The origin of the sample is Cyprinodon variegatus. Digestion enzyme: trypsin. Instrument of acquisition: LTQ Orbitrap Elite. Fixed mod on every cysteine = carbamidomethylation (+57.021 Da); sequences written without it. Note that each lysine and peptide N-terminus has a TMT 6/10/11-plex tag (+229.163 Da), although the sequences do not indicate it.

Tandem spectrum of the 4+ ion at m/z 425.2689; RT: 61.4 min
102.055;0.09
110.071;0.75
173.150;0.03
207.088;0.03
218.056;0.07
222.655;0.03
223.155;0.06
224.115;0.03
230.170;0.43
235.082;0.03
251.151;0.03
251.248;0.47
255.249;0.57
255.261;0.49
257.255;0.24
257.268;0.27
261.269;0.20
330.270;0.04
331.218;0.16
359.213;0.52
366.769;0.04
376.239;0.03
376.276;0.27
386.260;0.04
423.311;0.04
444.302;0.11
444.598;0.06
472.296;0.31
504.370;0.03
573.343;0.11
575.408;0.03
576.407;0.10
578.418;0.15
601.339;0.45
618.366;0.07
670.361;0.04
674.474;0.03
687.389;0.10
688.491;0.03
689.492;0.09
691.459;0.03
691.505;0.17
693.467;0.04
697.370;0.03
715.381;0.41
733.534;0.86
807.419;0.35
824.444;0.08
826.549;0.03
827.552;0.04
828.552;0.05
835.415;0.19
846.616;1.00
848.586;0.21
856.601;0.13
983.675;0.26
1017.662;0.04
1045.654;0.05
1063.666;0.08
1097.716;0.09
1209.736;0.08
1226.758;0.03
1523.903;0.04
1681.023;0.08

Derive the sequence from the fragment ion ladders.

Precursor m/z 425.2689 at 4+ works out to 1697.046 Da neutral mass.

Here is the y series, read from the C-terminus and starting from water plus a proton (19.018):
y1 376.276: +357.258 = K(+229.16)
y2 733.534: +357.258 = K(+229.16)
y3 846.616: +113.082 = L/I
y4 983.675: +137.059 = H
y5 1097.716: +114.041 = N
y6 1226.758: +129.042 = E
How far from the last y ion to MH+? 471.30 = a gap, perhaps E + L/I, after taking off the terminal +229.16

Take a proton (1.007) as the start and read the b series from the N-terminus:
b1 359.213: +358.206 = E with the terminal +229.16
b2 472.296: +113.083 = L/I
b3 601.339: +129.043 = E
b4 715.381: +114.042 = N

Peptide matched to the spectrum: EIENHLKK, computed mass 1697.044 Da. These steps cannot tell L from I.

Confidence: 99%
Fragment assignments: 846.616 = y3 | 733.534 = y2 | 110.071 = imm. H | 359.213 = b1 | 601.339 = b3 | 230.170 = intact tag | 715.381 = b4 | 472.296 = b2 | 376.276 = y1 | 983.675 = y4 | 835.415 = b5-17 | 331.218 = a1 | 444.302 = a2 | 573.343 = a3 | 687.389 = a4 | 102.055 = imm. E | 1097.716 = y5 | 1209.736 = y6-17 | 223.155 = internal HL-28 | 1226.758 = y6 | 697.370 = b4-18 | 251.151 = internal HL